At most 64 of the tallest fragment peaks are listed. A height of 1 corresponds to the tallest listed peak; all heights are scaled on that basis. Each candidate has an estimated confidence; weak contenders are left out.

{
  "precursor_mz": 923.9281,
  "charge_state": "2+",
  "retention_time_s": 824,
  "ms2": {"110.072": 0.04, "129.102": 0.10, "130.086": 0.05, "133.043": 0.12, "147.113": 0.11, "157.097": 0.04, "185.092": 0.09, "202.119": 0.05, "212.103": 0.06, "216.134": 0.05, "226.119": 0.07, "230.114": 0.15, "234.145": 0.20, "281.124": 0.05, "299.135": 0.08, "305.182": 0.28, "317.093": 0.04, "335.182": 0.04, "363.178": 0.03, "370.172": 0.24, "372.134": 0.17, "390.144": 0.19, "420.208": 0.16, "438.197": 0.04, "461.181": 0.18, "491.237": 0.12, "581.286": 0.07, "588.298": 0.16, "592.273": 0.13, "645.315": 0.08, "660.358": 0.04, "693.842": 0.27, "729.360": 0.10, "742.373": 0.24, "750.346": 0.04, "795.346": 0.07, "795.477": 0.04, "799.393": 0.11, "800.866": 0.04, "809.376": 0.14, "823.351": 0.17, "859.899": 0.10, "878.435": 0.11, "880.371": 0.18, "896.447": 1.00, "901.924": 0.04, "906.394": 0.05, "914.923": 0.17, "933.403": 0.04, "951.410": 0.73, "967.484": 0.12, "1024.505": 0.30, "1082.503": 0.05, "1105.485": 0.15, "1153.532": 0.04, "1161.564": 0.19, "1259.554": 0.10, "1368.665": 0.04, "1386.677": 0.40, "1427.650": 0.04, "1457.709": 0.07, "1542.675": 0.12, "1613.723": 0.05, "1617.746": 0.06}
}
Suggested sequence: (+57.02)-ATC(+57.02)APQHGAPGPGPADASK (fairly confident)
Mods: carbamidomethylation on the N-terminus and carbamidomethylation on C3; Error: -0.6 ppm; Matched intensity: 87%; Cleavages seen: 16 of 18; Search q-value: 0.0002; Protein: Filamin-A (FLNA, P21333); Protein positions: 2541-2559; Precursor neutral mass: 1845.842 Da
Matched peaks:
147.113 → y1
234.145 → y2
305.182 → y3
420.208 → y4
588.298 → y6
645.315 → y7
742.373 → y8
799.393 → y9
896.447 → y10
967.484 → y11
1024.505 → y12
1161.564 → y13
581.286 → y13 2+
1386.677 → y15
693.842 → y15 2+
1457.709 → y16
729.360 → y16 2+
1617.746 → y17
809.376 → y17 2+
859.899 → y18 2+
230.114 → b2
390.144 → b3
461.181 → b4
823.351 → b7
880.371 → b8
951.410 → b9
1105.485 → b11
1259.554 → b13
1427.650 → b15
1542.675 → b16
1613.723 → b17
129.102 → y1-H2O
130.086 → y1-NH3
216.134 → y2-H2O
878.435 → y10-H2O
1368.665 → y15-H2O
800.866 → y17-NH3 2+
212.103 → b2-H2O
372.134 → b3-H2O
933.403 → b9-H2O
202.119 → a2
914.923 → precursor-H2O 2+
226.119 → int PQ
363.178 → int PQH
438.197 → int PGPAD
491.237 → int PQHGA
110.072 → imm(H)
133.043 → imm(C(cam))

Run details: Sample: Homo sapiens. Experimental condition: strain: LN308 glioblastoma cell line; material: conditioned medium (secretome); medium: serum-free DMEM; extract: ethanol-precipitated proteins, tryptic digest. Protein digestion was performed with trypsin. Fragment spectra were generated by HCD and measured on Q Exactive.